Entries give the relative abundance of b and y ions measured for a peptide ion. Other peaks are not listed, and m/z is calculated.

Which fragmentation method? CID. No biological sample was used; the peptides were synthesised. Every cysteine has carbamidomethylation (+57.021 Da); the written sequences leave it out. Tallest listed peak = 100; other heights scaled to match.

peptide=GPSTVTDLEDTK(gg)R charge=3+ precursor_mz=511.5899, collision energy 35
155.0815/11 (b2)
175.1190/4 (y1)
242.1135/7 (b3)
259.6559/7 (y3(2+))
317.1694/16 (y4(2+))
343.1612/5 (b4)
381.6907/7 (y5(2+))
417.2568/10 (y2)
438.2327/48 (y6(2+))
442.2296/21 (b5)
495.7462/12 (y7(2+))
518.3045/12 (y3)
543.2773/2 (b6)
546.2700/55 (y8(2+))
595.8042/45 (y9(2+))
633.3315/48 (y4)
646.3281/41 (y10(2+))
658.3043/18 (b7)
679.8253/1 (b12(2+))
689.8441/100 (y11(2+))
762.3741/16 (y5)
771.3883/8 (b8)
875.4581/3 (y6)
900.4309/2 (b9)
990.4850/2 (y7)
1015.4578/2 (b10)
1091.5327/3 (y8)

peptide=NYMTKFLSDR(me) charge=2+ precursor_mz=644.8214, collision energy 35
189.1346/14 (y1)
278.1135/23 (b2)
304.1616/5 (y2)
326.1767/1 (y5(2+))
390.2242/5 (y6(2+))
391.1936/28 (y3)
393.1862/1 (b6(2+))
409.1540/34 (b3)
440.7480/5 (y7(2+))
493.2442/8 (b8(2+))
504.2776/46 (y4)
506.2682/59 (y8(2+))
510.2017/19 (b4)
550.7577/3 (b9(2+))
587.7999/28 (y9(2+))
638.2966/3 (b5)
651.3461/83 (y5)
779.4410/55 (y6)
785.3651/15 (b6)
880.4887/100 (y7)
898.4492/13 (b7)
985.4811/6 (b8)
1011.5292/56 (y8)
1100.5081/37 (b9)

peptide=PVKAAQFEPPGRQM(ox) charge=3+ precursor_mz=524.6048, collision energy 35
166.0532/2 (y1)
197.1284/1 (b2)
302.6472/6 (y5(2+))
351.1736/100 (y6(2+))
371.7159/4 (b7(2+))
436.2372/31 (b8(2+))
450.2129/2 (y3)
467.2976/2 (b5)
484.7636/19 (b9(2+))
489.2291/4 (y8(2+))
507.2344/9 (y4)
595.3562/5 (b6)
604.2872/20 (y5)
639.8513/1 (b12(2+))
688.3430/5 (y12(2+))
701.3399/52 (y6)
703.8806/9 (b13(2+))
742.4246/2 (b7)
830.3825/1 (y7)
871.4672/32 (b8)

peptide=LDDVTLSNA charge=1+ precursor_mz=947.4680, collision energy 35
291.1299/1 (y3)
344.1452/4 (b3)
404.2140/7 (y4)
443.2137/7 (b4)
505.2617/24 (y5)
544.2613/24 (b5)
604.3301/5 (y6)
657.3454/85 (b6)
719.3570/5 (y7)
744.3774/46 (b7)
834.3840/2 (y8)
858.4203/100 (b8)

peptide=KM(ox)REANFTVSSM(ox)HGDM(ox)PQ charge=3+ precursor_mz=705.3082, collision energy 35
244.1292/13 (y2)
373.6843/2 (b6(2+))
391.1646/3 (y3)
447.2185/3 (b7(2+))
497.7424/4 (b8(2+))
506.1915/2 (y4)
511.1893/2 (y9(2+))
547.2766/13 (b9(2+))
561.2814/1 (b4)
563.2130/2 (y5)
590.7926/3 (b10(2+))
611.2474/5 (y11(2+))
632.3185/12 (b5)
634.3086/3 (b11(2+))
684.7816/36 (y12(2+))
776.3558/4 (b13(2+))
777.3216/1 (y14(2+))
804.8665/1 (b14(2+))
847.3073/2 (y7)
862.3799/19 (b15(2+))
893.4298/3 (b7)
919.8934/8 (y16(2+))
934.3394/4 (y8)
935.8976/100 (b16(2+))
984.4241/15 (b17(2+))
993.4111/5 (y17(2+))
994.4775/2 (b8)
1021.3713/9 (y9)
1093.5459/2 (b9)
1120.4398/3 (y10)
1221.4874/1 (y11)

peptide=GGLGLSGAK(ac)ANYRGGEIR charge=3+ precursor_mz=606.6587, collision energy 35
228.1343/1 (b3)
285.1557/4 (b4)
288.2030/4 (y2)
398.2398/10 (b5)
425.7301/2 (y7(2+))
474.2671/3 (y4)
482.7516/4 (y8(2+))
485.2718/7 (b6)
518.2701/8 (y9(2+))
531.2885/5 (y5)
542.2933/1 (b7)
638.8415/9 (y11(2+))
644.3439/1 (b13(2+))
667.3522/57 (y12(2+))
710.8682/100 (y13(2+))
765.8866/3 (b16(2+))
767.4102/15 (y14(2+))
783.4359/1 (b9)
795.9210/29 (y15(2+))

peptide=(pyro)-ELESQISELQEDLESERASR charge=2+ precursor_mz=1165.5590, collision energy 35
333.1881/3 (y3)
354.1660/6 (b3)
441.1980/9 (b4)
489.2892/9 (y4)
569.2566/21 (b5)
596.2836/1 (y10(2+))
618.3318/2 (y5)
660.3129/3 (y11(2+))
682.3406/41 (b6)
705.3638/21 (y6)
716.8550/29 (y12(2+))
769.3727/6 (b7)
781.3763/4 (y13(2+))
824.8923/10 (y14(2+))
834.4064/4 (y7)
881.4343/10 (y15(2+))
898.4153/3 (b8)
945.4636/5 (y16(2+))
947.4905/100 (y8)
988.9796/72 (y17(2+))
999.4686/2 (b17(2+))
1011.4993/6 (b9)
1034.9871/2 (b18(2+))
1053.5009/6 (y18(2+))
1062.5175/18 (y9)
1078.5032/2 (b19(2+))
1110.0430/3 (y19(2+))
1139.5579/3 (b10)
1191.5601/3 (y10)
1268.6005/6 (b11)
1319.6187/3 (y11)
1383.6274/1 (b12)
1432.7026/4 (y12)
1496.7115/1 (b13)
1561.7452/1 (y13)
1648.7773/3 (y14)
1997.9298/3 (b17)

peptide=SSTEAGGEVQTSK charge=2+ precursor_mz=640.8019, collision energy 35
234.1448/5 (y2)
276.1190/3 (b3)
335.1925/22 (y3)
374.6954/2 (y7(2+))
405.1616/10 (b4)
463.2511/25 (y4)
476.1987/17 (b5)
503.2460/1 (y10(2+))
533.2202/9 (b6)
553.7698/39 (y11(2+))
562.3195/24 (y5)
590.2416/7 (b7)
597.2858/2 (y12(2+))
691.3621/22 (y6)
719.2842/8 (b8)
748.3835/38 (y7)
805.4050/100 (y8)
818.3527/14 (b9)
876.4421/60 (y9)
946.4113/16 (b10)
1005.4847/15 (y10)
1047.4589/8 (b11)
1106.5323/2 (y11)
1134.4910/7 (b12)

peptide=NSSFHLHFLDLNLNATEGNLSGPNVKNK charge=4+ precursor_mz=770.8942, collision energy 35
244.6632/1 (y4(2+))
252.8169/1 (y7(3+))
261.1557/4 (y2)
301.6847/1 (y5(2+))
343.6665/2 (b6(2+))
350.2110/1 (y6(2+))
357.5366/1 (y10(3+))
376.5438/3 (y11(3+))
378.7218/3 (y7(2+))
389.2507/7 (y3)
400.1928/1 (b10(3+))
412.1959/7 (b7(2+))
422.2378/4 (y8(2+))
436.1827/1 (b4)
437.8875/2 (b11(3+))
453.2405/1 (y13(3+))
476.9196/4 (y14(3+))
478.7798/3 (y9(2+))
485.7301/12 (b8(2+))
488.3191/2 (y4)
513.5966/3 (b13(3+))
514.9339/2 (y15(3+))
535.8013/3 (y10(2+))
542.2722/22 (b9(2+))
551.6108/3 (b14(3+))
552.6285/3 (y16(3+))
564.3120/9 (y11(2+))
573.2416/6 (b5)
575.2899/2 (b15(3+))
590.6429/12 (y17(3+))
599.7856/49 (b10(2+))
602.3621/4 (y5)
608.9724/3 (b16(3+))
628.3376/2 (y18(3+))
628.8333/8 (y12(2+))
651.9866/4 (b17(3+))
656.3276/27 (b11(2+))
666.6799/7 (y19(3+))
670.9938/7 (b18(3+))
679.3572/31 (y13(2+))
686.3256/8 (b6)
699.4148/16 (y6)
704.3746/25 (y20(3+))
709.0081/11 (b19(3+))
713.3491/73 (b12(2+))
714.8757/44 (y14(2+))
746.7028/14 (b20(3+))
753.3973/40 (y21(3+))
756.4363/30 (y7)
775.7134/1 (b21(3+))
794.7206/3 (b22(3+))
799.0837/11 (y22(3+))
823.3846/19 (b7)
826.9126/14 (b14(2+))
827.0715/12 (b23(3+))
828.4392/51 (y16(2+))
836.7784/10 (y23(3+))
843.4683/28 (y8)
862.4312/20 (b15(2+))
865.0859/5 (b24(3+))
882.4647/20 (y24(3+))
885.4607/79 (y17(2+))
898.1086/8 (b25(3+))
912.9550/6 (b16(2+))
931.4875/44 (y25(3+))
940.8069/3 (b26(3+))
942.0027/42 (y18(2+))
956.5524/16 (y9)
960.4982/100 (y26(3+))
970.4530/9 (b8)
977.4763/12 (b17(2+))
978.8213/7 (b27(3+))
989.5088/26 (y27(3+))
999.5162/74 (y19(2+))
1005.9871/8 (b18(2+))
1056.0582/34 (y20(2+))
1063.0085/10 (b19(2+))
1070.5953/4 (y10)
1083.5370/5 (b9)
1119.5505/5 (b20(2+))
1127.6167/7 (y11)
1129.5924/15 (y21(2+))
1163.0665/3 (b21(2+))
1191.5773/2 (b22(2+))
1198.1218/1 (y22(2+))
1198.5640/11 (b10)
1256.6593/3 (y12)
1297.1251/1 (b24(2+))
1311.6481/3 (b11)
1323.1934/1 (y24(2+))
1346.6593/2 (b25(2+))
1357.7070/1 (y13)
1425.6909/1 (b12)

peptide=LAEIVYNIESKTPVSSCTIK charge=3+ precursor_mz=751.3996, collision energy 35
260.1969/1 (y2)
314.1711/4 (b3)
348.1733/1 (y6(2+))
361.2445/2 (y3)
427.2551/7 (b4)
446.2339/27 (y8(2+))
521.2752/6 (y4)
526.3235/11 (b5)
560.8052/3 (y10(2+))
604.3212/9 (y11(2+))
608.3073/11 (y5)
630.8453/44 (b11(2+))
668.8425/21 (y12(2+))
681.3692/61 (b12(2+))
689.3868/12 (b6)
695.3392/40 (y6)
725.3845/12 (y13(2+))
729.8956/18 (b13(2+))
779.4298/7 (b14(2+))
782.4060/8 (y14(2+))
794.4077/10 (y7)
803.4298/3 (b7)
822.9458/8 (b15(2+))
863.9376/9 (y15(2+))
866.4618/2 (b16(2+))
891.4604/100 (y8)
913.4719/8 (y16(2+))
916.5139/9 (b8)
946.4771/3 (b17(2+))
970.0139/6 (y17(2+))
992.5081/10 (y9)
997.0010/3 (b18(2+))
1034.5352/12 (y18(2+))
1045.5564/9 (b9)
1053.5430/6 (b19(2+))
1070.0537/2 (y19(2+))
1132.5885/2 (b10)
1260.6835/7 (b11)
1361.7311/10 (b12)

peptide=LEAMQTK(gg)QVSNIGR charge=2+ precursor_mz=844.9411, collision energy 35
243.1339/2 (b2)
314.1711/14 (b3)
345.2245/16 (y3)
387.2169/1 (y7(2+))
445.2115/3 (b4)
459.2674/23 (y4)
508.2858/2 (y8(2+))
546.2994/100 (y5)
558.8096/4 (y9(2+))
573.2701/8 (b5)
622.8389/7 (y10(2+))
645.3679/42 (y6)
674.3178/7 (b6)
688.3592/28 (y11(2+))
723.8777/65 (y12(2+))
729.3745/1 (b12(2+))
757.8852/2 (b13(2+))
773.4265/54 (y7)
788.3990/58 (y13(2+))
916.4557/17 (b7)
1015.5643/40 (y8)
1044.5143/14 (b8)
1116.6119/58 (y9)
1143.5826/40 (b9)
1230.6147/13 (b10)
1244.6705/24 (y10)
1344.6576/10 (b11)
1375.7111/3 (y11)
1446.7482/3 (y12)
1457.7417/28 (b12)
1514.7632/6 (b13)

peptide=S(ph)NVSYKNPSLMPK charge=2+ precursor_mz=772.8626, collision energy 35
244.1656/44 (y2)
282.0486/4 (b2)
375.2061/25 (y3)
381.1170/22 (b3)
393.7126/1 (y7(2+))
437.1787/2 (b7(2+))
457.7600/3 (y8(2+))
468.1490/5 (b4)
485.7051/2 (b8(2+))
488.2901/8 (y4)
539.2917/8 (y9(2+))
575.3221/13 (y5)
582.8077/58 (y10(2+))
585.7632/23 (b10(2+))
631.2123/4 (b5)
632.3419/40 (y11(2+))
651.2834/4 (b11(2+))
672.3749/73 (y6)
689.3634/100 (y12(2+))
699.8098/6 (b12(2+))
759.3073/4 (b6)
786.4178/58 (y7)
873.3502/13 (b7)
914.5128/38 (y8)
970.4030/6 (b8)
1057.4351/2 (b9)
1077.5762/29 (y9)
1164.6082/76 (y10)
1170.5190/13 (b10)
1301.5596/43 (b11)
1398.6123/1 (b12)

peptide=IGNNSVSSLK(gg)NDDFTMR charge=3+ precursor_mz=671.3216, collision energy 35
285.1557/3 (b3)
306.1594/5 (y2)
392.6683/2 (y6(2+))
399.1987/6 (b4)
407.2071/17 (y3)
449.6898/5 (y7(2+))
486.2307/11 (b5)
554.2755/40 (y4)
557.7962/12 (b10(2+))
570.7587/66 (y8(2+))
585.2991/20 (b6)
614.8177/28 (b11(2+))
627.3008/35 (y9(2+))
714.3328/91 (y11(2+))
729.8446/15 (b13(2+))
759.3632/8 (b8)
763.8670/40 (y12(2+))
784.3294/30 (y6)
803.3788/3 (b14(2+))
807.3831/38 (y13(2+))
853.9026/4 (b15(2+))
864.4045/29 (y14(2+))
872.4472/9 (b9)
898.3723/70 (y7)
919.4229/1 (b16(2+))
921.4260/55 (y15(2+))
949.9367/100 (y16(2+))
1114.5851/2 (b10)
1140.5103/6 (y8)
1427.6583/1 (y11)

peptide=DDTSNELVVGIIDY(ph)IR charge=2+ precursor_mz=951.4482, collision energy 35
531.2327/4 (y3)
646.2596/15 (y4)
662.2264/4 (b6)
742.3815/2 (y12(2+))
759.3437/42 (y5)
775.3104/8 (b7)
785.8975/1 (y13(2+))
836.4213/3 (y14(2+))
872.4277/9 (y6)
874.3788/23 (b8)
893.9348/1 (y15(2+))
929.4492/100 (y7)
973.4473/21 (b9)
1028.5176/61 (y8)
1030.4688/6 (b10)
1127.5861/26 (y9)
1143.5529/21 (b11)
1240.6700/12 (y10)
1256.6368/9 (b12)
1369.7126/3 (y11)
1371.6638/2 (b13)
1483.7556/2 (y12)
1614.6935/2 (b14)
1727.7776/3 (b15)